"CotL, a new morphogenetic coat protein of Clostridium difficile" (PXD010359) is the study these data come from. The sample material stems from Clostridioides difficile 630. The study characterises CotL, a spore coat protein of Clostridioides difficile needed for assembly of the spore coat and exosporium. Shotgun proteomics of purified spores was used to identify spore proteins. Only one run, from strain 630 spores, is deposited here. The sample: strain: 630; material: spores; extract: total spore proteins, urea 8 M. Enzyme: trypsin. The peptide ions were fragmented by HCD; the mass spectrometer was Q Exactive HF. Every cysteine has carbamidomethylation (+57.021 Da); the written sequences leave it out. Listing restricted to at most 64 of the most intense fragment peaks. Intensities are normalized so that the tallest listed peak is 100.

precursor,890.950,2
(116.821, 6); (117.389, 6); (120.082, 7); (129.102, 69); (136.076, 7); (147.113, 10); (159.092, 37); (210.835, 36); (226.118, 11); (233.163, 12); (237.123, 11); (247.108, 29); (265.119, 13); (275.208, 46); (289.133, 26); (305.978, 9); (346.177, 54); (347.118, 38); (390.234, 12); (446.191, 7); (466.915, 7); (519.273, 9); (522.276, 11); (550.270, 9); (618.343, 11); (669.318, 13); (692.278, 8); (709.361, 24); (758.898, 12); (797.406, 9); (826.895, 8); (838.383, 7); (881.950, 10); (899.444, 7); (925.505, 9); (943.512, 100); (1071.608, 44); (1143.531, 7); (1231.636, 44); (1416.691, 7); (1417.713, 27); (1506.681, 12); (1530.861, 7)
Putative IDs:
- YTVWCKPVEVEDKK: 99%
PTMs: only the fixed ones; Theoretical neutral mass: 1779.8866 Da; Share of listed intensity explained: 80%; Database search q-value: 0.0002; From protein: Stage V sporulation protein D (Sporulation-specific penicillin-binding protein) (spoVD, Q182Z0); Taxon: Clostridioides difficile; Measured neutral mass: 1779.885 Da; Stretches of unproven order: Y1-T2, P7-E9
Labelled peaks: y1 +K at 147.113, y2 +K at 275.208, y3 +D at 390.234, y4 +E at 519.273, y5 +V at 618.343, y8 +PVE at 943.512, y9 +K at 1071.608, y10 +C at 1231.636, y11 +W at 1417.713, y11^2 at 709.361, y12^2 +V at 758.898, b2 +YT at 265.119, b4 +VW at 550.270, b6 +CK at 838.383, b12 at 1506.681, y1-18 at 129.102, y8-18 at 925.505, b2-18 at 247.108, b3-18 at 346.177, b5-18 at 692.278, a2 at 237.123, precursor-18^2 at 881.950, int. CK at 289.133, int. WC at 347.118, immonium Y at 136.076, immonium W at 159.092